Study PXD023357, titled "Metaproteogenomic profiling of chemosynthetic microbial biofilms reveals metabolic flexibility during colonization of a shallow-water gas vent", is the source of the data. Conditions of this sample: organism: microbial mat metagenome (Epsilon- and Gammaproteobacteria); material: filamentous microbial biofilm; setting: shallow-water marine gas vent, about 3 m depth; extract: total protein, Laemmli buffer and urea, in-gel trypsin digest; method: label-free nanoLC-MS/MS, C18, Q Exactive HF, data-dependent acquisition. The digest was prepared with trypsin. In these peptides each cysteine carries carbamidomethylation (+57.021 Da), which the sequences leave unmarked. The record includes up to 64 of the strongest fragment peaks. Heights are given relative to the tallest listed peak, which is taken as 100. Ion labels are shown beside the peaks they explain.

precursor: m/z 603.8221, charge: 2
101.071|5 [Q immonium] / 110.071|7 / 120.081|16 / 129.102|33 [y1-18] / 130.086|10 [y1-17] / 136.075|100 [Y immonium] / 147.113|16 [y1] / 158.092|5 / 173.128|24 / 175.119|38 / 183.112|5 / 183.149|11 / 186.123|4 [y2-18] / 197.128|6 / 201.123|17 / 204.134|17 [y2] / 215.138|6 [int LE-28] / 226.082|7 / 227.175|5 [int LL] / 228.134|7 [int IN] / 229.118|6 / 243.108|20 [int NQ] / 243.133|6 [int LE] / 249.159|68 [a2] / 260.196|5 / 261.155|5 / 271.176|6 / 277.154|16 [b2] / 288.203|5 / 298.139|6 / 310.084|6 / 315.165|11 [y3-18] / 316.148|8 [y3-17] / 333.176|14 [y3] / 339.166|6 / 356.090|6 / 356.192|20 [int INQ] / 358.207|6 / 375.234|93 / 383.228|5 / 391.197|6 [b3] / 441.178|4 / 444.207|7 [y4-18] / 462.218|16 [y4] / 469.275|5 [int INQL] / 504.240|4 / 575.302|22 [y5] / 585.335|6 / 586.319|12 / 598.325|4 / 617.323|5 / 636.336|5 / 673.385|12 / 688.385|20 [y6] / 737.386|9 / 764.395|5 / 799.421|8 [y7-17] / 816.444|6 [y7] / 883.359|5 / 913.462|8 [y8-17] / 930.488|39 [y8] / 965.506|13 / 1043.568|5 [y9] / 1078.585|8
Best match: YINQLLEEGK [high]
PTMs: none; Error: +0.4 ppm; Share of listed intensity explained: 57%; Precursor neutral mass: 1205.630 Da; Order not shown by the fragments: none